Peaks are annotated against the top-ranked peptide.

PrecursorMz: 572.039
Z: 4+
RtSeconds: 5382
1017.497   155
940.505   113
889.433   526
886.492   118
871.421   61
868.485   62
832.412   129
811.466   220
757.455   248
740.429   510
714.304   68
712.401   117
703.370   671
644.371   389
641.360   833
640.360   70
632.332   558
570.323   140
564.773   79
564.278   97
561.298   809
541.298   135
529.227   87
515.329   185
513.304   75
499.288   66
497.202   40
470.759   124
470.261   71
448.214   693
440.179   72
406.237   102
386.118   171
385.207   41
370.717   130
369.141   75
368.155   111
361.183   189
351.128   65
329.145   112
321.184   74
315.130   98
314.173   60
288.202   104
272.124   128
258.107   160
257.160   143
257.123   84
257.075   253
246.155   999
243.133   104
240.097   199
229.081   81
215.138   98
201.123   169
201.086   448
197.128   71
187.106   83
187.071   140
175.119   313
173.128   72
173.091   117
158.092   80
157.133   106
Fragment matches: 158.092 y(1)-NH3, 173.091 internal EA-CO, 173.128 internal LS-CO, 175.119 y(1), 187.071 internal GE, 201.086 internal EA, 201.123 internal LS, 215.138 internal LE-CO, 240.097 internal EQ-H2O, 243.133 internal LE, 246.155 y(2), 257.123 internal QQ, 257.160 b(2), 258.107 internal EQ, 272.124 internal EAA, 314.173 internal LEA, 315.130 internal QGE, 321.184 b(6)++, 329.145 internal AEQ, 361.183 y(3), 370.717 b(7)++, 385.207 internal LEAA, 406.237 b(8)++, 448.214 y(4), 470.759 b(9)++, 499.288 b(4), 561.298 y(5), 564.278 y(11)-H2O++, 570.323 b(5), 632.332 y(6), 641.360 b(6), 703.370 y(7), 740.429 b(7), 811.466 b(8), 832.412 y(8), 871.421 y(9)-H2O, 889.433 y(9), 940.505 b(9), 1017.497 y(10)
Interpretation: [Carbamidomethyl]-AKLEAAVAEAEQQGEAALSDAR
Match confidence: about even
Other possibilities: AK[Carbamidomethyl]LEAAVAEAEQQGEAALSDAR - less likely
The site of the modification is ambiguous.
Observed mass: 2284.127 Da

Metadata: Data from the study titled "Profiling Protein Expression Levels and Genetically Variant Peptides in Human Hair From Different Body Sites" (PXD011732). Source species: Homo sapiens. Enzymatic digestion was performed using trypsin. The fragmentation method was HCD, and the measurements were made on Q Exactive.